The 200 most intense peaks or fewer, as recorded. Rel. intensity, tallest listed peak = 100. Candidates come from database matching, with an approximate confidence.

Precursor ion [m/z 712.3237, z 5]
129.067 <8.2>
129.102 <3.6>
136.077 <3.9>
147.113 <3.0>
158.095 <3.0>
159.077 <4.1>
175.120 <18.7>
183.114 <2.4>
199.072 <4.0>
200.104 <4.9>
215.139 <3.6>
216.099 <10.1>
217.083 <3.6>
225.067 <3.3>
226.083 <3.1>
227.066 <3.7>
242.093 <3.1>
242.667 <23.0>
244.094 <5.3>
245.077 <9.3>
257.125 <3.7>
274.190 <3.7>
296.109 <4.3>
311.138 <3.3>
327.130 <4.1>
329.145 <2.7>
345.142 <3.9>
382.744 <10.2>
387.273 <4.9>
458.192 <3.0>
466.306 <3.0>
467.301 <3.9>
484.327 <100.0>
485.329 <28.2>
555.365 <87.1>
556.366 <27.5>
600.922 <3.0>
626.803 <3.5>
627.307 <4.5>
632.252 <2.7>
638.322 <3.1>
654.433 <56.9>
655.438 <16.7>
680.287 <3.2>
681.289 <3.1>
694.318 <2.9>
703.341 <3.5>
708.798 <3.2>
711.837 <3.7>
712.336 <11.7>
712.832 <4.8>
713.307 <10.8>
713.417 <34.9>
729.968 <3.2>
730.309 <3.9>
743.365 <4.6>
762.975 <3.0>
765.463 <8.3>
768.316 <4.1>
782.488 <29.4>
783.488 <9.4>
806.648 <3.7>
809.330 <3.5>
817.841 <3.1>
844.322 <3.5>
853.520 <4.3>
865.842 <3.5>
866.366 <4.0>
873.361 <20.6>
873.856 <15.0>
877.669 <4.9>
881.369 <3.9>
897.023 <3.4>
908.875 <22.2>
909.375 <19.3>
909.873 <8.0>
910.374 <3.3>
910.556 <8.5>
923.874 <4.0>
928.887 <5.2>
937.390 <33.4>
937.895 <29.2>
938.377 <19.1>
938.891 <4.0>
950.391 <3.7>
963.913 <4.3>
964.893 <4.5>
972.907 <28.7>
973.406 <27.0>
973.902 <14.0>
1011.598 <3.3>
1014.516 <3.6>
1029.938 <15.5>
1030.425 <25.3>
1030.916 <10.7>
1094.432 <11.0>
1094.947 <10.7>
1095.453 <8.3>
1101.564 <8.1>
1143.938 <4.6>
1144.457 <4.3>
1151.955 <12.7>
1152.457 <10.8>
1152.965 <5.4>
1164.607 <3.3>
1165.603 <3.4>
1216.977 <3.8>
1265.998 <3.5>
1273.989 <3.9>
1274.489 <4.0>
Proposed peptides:
1. [Acetyl]-ATNEPEHEHRDEEEAGANEDEDTGAQVAPIVR	confident, 99%
Formula: C144H221N45O61; Intensity explained: 73%; Backbone bonds with an ion: 20 of 31; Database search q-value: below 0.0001; Organism: Arabidopsis thaliana; Observed mass: 3556.582 Da; Order not fixed by the main ion series: A1-N3, P5-E8, H9-E14, E21-D22
Fragment assignments: [(175.120, "y1"), (274.190, "y2"), (387.273, "y3"), (484.327, "y4"), (242.667, "y4(2+)"), (555.365, "y5"), (654.433, "y6"), (782.488, "y7"), (853.520, "y8"), (910.556, "y9"), (1011.598, "y10"), (329.145, "b3"), (458.192, "b4"), (950.391, "b8"), (873.361, "b14(2+)"), (908.875, "b15(2+)"), (937.390, "b16(2+)"), (972.907, "b17(2+)"), (1029.938, "b18(2+)"), (1094.432, "b19(2+)"), (729.968, "b19(3+)"), (1151.955, "b20(2+)"), (768.316, "b20(3+)"), (1273.989, "b22(2+)"), (158.095, "y1-NH3"), (467.301, "y4-NH3"), (765.463, "y7-NH3"), (311.138, "b3-H2O"), (928.887, "b16-NH3(2+)"), (963.913, "b17-H2O(2+)"), (129.067, "internal-AG"), (159.077, "internal-TG"), (199.072, "internal-DT-H2O"), (200.104, "internal-AQ"), (216.099, "internal-TN"), (217.083, "internal-DT"), (226.083, "internal-NE-H2O"), (227.066, "internal-DE-H2O"), (244.094, "internal-NE"), (245.077, "internal-DE"), (257.125, "internal-GAQ"), (327.130, "internal-TNE-H2O"), (345.142, "internal-TNE"), (485.329, "y4 M+1"), (556.366, "y5 M+1"), (655.438, "y6 M+1"), (730.309, "b19(3+) M+1"), (783.488, "y7 M+1"), (873.856, "b14(2+) M+1"), (909.375, "b15(2+) M+1"), (909.873, "b15(2+) M+2"), (910.374, "b15(2+) M+3"), (937.895, "b16(2+) M+1"), (973.406, "b17(2+) M+1"), (973.902, "b17(2+) M+2"), (1152.457, "b20(2+) M+1"), (1152.965, "b20(2+) M+2"), (1274.489, "b22(2+) M+1")]

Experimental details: Sample organism: Arabidopsis thaliana. Conditions of this sample: strain: Col-0; genotype: wild type; material: seedlings (cotyledons); treatment: lincomycin; time: 6 days after sowing; extract: soluble protein fraction. For digestion, trypsin was used. Instrument of acquisition: Q Exactive.